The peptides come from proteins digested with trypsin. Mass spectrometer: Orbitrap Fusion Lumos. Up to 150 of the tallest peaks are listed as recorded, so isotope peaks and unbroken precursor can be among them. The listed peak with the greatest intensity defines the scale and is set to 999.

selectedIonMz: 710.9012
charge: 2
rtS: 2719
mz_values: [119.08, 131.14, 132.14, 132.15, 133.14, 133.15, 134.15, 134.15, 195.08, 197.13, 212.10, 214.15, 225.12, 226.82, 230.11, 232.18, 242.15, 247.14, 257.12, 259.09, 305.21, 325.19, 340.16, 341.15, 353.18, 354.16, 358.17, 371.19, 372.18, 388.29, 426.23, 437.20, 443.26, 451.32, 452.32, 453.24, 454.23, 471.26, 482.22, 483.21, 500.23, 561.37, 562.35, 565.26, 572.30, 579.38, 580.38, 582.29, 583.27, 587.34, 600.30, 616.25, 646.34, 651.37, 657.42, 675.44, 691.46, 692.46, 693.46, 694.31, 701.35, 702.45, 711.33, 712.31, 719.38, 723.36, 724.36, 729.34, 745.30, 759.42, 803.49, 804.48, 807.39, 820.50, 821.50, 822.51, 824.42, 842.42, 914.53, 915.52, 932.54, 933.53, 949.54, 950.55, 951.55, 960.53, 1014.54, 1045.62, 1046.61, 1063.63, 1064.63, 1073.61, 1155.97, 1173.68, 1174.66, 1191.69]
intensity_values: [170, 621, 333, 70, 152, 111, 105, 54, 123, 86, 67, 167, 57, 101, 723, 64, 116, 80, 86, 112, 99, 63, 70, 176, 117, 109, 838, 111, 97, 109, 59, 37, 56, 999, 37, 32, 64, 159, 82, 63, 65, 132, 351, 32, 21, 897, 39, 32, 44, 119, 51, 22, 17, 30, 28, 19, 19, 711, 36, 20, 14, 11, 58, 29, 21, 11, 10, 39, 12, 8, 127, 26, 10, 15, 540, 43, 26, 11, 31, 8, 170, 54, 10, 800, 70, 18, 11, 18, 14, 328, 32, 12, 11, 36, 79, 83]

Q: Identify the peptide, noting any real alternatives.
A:
1) TQQIEELQK[TMTpro] | 99%

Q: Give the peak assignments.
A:
* 131.14 = reporter ion
* 132.14 = reporter ion
* 132.15 = reporter ion
* 133.14 = reporter ion
* 133.15 = reporter ion
* 134.15 = reporter ion
* 134.15 = reporter ion
* 212.10 = b2-H2O
* 214.15 = int QI-CO
* 230.11 = b2
* 242.15 = int QI
* 257.12 = int QQ
* 259.09 = int EE
* 305.21 = tag ion
* 340.16 = b3-H2O
* 341.15 = b3-NH3
* 353.18 = int QIE-H2O
* 354.16 = int IEE-H2O
* 358.17 = b3
* 371.19 = int QIE
* 372.18 = int IEE
* 443.26 = a4
* 451.32 = y1
* 452.32 = y1 M+1
* 453.24 = b4-H2O
* 454.23 = b4-NH3
* 471.26 = b4
* 500.23 = int QIEE
* 561.37 = y2-H2O
* 562.35 = y2-NH3
* 572.30 = a5
* 579.38 = y2
* 580.38 = y2 M+1
* 582.29 = b5-H2O
* 583.27 = b5-NH3
* 587.34 = y7-H2O(2+)
* 600.30 = b5
* 651.37 = y8-H2O(2+)
* 675.44 = y3-NH3
* 692.46 = y3
* 693.46 = y3 M+1
* 701.35 = a6
* 729.34 = b6
* 803.49 = y4-H2O
* 804.48 = y4-NH3
* 821.50 = y4
* 822.51 = y4 M+1
* 824.42 = b7-H2O
* 842.42 = b7
* 932.54 = y5-H2O
* 933.53 = y5-NH3
* 950.55 = y5
* 951.55 = y5 M+1
* 1045.62 = y6-H2O
* 1063.63 = y6
* 1064.63 = y6 M+1
* 1173.68 = y7-H2O
* 1174.66 = y7-NH3
* 1191.69 = y7

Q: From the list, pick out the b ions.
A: b2, b3, b4, b5, b6 and b7.